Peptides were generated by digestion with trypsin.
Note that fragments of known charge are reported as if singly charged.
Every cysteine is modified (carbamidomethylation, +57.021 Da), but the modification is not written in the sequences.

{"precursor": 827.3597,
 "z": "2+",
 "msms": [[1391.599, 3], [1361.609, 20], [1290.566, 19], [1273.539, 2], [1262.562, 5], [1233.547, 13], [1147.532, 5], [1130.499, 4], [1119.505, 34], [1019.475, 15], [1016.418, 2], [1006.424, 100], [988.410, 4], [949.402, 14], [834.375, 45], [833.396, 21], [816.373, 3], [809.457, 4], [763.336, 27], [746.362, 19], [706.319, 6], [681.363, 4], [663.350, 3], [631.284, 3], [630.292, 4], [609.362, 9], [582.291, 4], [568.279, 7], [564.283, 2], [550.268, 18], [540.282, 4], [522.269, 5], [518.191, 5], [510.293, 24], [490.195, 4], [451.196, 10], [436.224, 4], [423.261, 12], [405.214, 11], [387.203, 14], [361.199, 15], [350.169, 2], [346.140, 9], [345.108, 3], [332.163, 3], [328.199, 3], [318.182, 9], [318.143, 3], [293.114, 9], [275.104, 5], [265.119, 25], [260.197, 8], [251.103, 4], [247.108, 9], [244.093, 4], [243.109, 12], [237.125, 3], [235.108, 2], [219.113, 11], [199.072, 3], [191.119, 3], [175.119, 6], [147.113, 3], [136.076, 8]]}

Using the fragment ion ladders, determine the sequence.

The neutral mass is 1652.705 Da for the 2+ precursor at m/z 827.3597.

With water plus a proton (19.018) as the starting point, the y ladder from the C-terminus reads:
y1 175.119: +156.101 = R
y2 361.199: +186.080 = W
y(n) 706.319: +345.120 = an unread stretch
y(n) 763.336: +57.017 = G
y(n) 834.375: +71.039 = A
y(n) 949.402: +115.027 = D
y(n) 1006.424: +57.022 = G
y(n) 1119.505: +113.081 = L/I
y(n) 1233.547: +114.042 = N
y(n) 1290.566: +57.019 = G
y(n) 1361.609: +71.043 = A
What is left from the last y ion to MH+: 292.10 = maybe E + Y; order not shown

From these steps alone: [292.10]AGNLGDAG[345.120]WR. Mass does not tell L from I, so L stands for either.

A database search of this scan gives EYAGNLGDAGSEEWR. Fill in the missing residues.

292.10: EY, 292.106 by calculation
345.120: SEE, 345.117 by calculation
The peptide's calculated mass is 1652.707 Da.

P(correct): 0.99
Fragment ions: 175.119 -> y(1); 361.199 -> y(2); 706.319 -> y(5); 763.336 -> y(6); 834.375 -> y(7); 949.402 -> y(8); 1006.424 -> y(9); 1119.505 -> y(10); 1233.547 -> y(11); 1290.566 -> y(12); 1361.609 -> y(13); 293.114 -> b(2); 988.410 -> y(9)-H2O; 1273.539 -> y(12)-NH3; 275.104 -> b(2)-H2O; 346.140 -> b(3)-H2O; 518.191 -> b(5)-NH3; 630.292 -> b(6)-H2O; 265.119 -> a(2); 235.108 -> YA internal; 243.109 -> AGN internal; 244.093 -> GDA internal; 136.076 -> Imm-Y